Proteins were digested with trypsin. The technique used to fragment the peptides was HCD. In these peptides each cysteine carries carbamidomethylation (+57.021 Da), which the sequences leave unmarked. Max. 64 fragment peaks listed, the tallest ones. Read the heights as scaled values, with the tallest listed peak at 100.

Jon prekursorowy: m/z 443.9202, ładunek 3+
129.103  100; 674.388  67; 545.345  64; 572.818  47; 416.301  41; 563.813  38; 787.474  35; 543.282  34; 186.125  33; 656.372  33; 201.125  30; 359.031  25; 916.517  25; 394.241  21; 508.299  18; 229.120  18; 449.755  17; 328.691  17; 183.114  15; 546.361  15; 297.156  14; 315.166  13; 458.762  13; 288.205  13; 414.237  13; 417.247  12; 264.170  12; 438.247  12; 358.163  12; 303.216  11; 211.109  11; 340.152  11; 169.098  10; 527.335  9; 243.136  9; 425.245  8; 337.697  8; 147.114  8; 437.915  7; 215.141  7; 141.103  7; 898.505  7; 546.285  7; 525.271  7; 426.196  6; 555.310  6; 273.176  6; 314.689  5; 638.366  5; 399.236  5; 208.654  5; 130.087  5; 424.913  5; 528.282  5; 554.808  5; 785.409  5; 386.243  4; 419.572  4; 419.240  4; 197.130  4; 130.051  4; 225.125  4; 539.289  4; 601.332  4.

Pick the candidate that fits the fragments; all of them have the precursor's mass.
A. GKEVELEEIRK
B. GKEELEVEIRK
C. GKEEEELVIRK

Choose A, GKEVELEEIRK. Matches among the b and y ions: 20 for A, 11 for B and 8 for C.

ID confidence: 99%
Fragment annotation:
- 129.103: y1-H2O
- 130.087: y1-NH3
- 147.114: y1
- 169.098: b2-NH3
- 186.125: b2
- 201.125: internal EV-CO
- 208.654: y3++
- 211.109: internal EV-H2O
- 215.141: internal EL-CO
- 225.125: internal EL-H2O
- 229.120: internal EV
- 243.136: internal EL
- 264.170: y4-H2O++
- 273.176: y4++
- 297.156: b3-H2O
- 303.216: y2
- 315.166: b3
- 328.691: y5-H2O++
- 337.697: y5++
- 340.152: internal EVE-H2O
- 358.163: internal EVE
- 386.243: a4
- 394.241: y6++
- 399.236: internal EIR
- 414.237: b4
- 416.301: y3
- 424.913: y10+++
- 437.915: precursor-H2O+++
- 438.247: precursor-NH3+++
- 449.755: y7-H2O++
- 458.762: y7++
- 508.299: y8++
- 525.271: b5-H2O
- 527.335: y4-H2O
- 528.282: internal EEIR
- 543.282: b5
- 545.345: y4
- 563.813: y9-H2O++
- 572.818: y9++
- 656.372: b6
- 674.388: y5
- 785.409: b7
- 787.474: y6
- 898.505: y7-H2O
- 916.517: y7